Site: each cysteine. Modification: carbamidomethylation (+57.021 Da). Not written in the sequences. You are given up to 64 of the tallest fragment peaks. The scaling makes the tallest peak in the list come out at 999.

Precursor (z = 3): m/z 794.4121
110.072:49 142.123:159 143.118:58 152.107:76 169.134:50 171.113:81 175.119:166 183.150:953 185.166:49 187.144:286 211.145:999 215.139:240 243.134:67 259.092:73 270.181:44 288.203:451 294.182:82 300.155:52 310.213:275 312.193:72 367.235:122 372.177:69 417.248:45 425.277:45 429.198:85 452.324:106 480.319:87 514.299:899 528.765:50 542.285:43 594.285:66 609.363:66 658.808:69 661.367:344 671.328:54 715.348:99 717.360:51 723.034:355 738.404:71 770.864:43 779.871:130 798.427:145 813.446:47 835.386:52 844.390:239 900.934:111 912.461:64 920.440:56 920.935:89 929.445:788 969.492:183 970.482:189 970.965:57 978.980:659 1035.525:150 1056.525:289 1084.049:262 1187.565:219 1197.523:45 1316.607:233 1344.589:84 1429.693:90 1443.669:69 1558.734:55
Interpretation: LTPLVGLEELEMSGNHFPEIR
Reliability: 99%
Could also be: n/a
Theoretical neutral mass: 2380.2097 Da | Precursor mass error: +2.0 ppm | Intensity explained: 89% | Source protein: Leucine-rich repeat-containing protein 4 (LRRC4, Q9HBW1) | Protein positions: 214-234 | Observed mass: 2380.214 Da
Peak annotations:
110.072 49 immonium H
142.123 159 none
143.118 58 int. GL-CO
152.107 76 none
169.134 50 none
171.113 81 int. GL
175.119 166 y1
183.150 953 int. PL-CO
185.166 49 none
187.144 286 a2
211.145 999 int. PL
215.139 240 b2
243.134 67 int. LE
259.092 73 int. EE
270.181 44 int. LVG
288.203 451 y2
294.182 82 b3-H2O
300.155 52 int. GLE
310.213 275 int. PLV
312.193 72 b3
367.235 122 int. PLVG
372.177 69 int. LEE
417.248 45 y3
425.277 45 b4
429.198 85 int. GLEE
452.324 106 none
480.319 87 int. PLVGL
514.299 899 y4
528.765 50 y9++
542.285 43 none
594.285 66 y10++
609.363 66 int. PLVGLE
658.808 69 y11++
661.367 344 y5
671.328 54 none
715.348 99 y12++
717.360 51 none
723.034 355 y19+++
738.404 71 none
770.864 43 y13-H2O++
779.871 130 y13++
798.427 145 y6
813.446 47 none
835.386 52 y14-H2O++
844.390 239 y14++
900.934 111 y15++
912.461 64 none
920.440 56 y16-H2O++
920.935 89 y16-NH3++
929.445 788 y16++
969.492 183 y8
970.482 189 none
970.965 57 none
978.980 659 y17++
1035.525 150 y18++
1056.525 289 y9
1084.049 262 y19++
1187.565 219 y10
1197.523 45 none
1316.607 233 y11
1344.589 84 none
1429.693 90 y12
1443.669 69 none
1558.734 55 y13

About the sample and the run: Taxon: Homo sapiens. Acquired with HCD fragmentation.